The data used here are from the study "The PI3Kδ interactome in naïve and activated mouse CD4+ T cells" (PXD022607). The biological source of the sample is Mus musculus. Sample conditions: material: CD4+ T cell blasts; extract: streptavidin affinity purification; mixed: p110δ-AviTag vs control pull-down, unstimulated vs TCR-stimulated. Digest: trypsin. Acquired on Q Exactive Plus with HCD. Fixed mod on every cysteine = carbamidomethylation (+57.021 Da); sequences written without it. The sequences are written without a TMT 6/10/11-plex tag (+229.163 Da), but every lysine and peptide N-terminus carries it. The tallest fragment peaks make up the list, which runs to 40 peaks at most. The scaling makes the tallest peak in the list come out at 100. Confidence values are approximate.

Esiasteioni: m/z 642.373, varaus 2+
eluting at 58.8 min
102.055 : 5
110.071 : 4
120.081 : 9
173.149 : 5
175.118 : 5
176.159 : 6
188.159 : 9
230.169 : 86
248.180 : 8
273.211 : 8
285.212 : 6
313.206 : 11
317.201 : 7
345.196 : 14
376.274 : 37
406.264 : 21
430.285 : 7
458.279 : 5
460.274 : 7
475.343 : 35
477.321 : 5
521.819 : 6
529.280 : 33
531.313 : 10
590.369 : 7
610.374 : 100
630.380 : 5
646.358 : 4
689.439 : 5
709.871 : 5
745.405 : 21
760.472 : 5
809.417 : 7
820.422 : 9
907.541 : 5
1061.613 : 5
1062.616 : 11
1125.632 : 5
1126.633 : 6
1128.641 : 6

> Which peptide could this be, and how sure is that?
M[Oxidation]FAVDVK
Certainty: 0.99
Also possible: nothing close

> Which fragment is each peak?
immonium F at 120.081, whole tag at 230.169, y(1) at 376.274, b(2)-CH4SO at 460.274, y(2) at 475.343, b(3)-CH4SO at 531.313, y(3) at 590.369, precursor-CH4SO++ at 610.374, b(4)-CH4SO at 630.380, y(4) at 689.439, b(5)-CH4SO at 745.405, y(5) at 760.472, y(6) at 907.541

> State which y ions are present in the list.
y1, y2, y3, y4, y5 and y6.

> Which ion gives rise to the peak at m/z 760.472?
Identity of m/z 760.472: y(5) - the last 5 residues (AVDVK), charge 1+.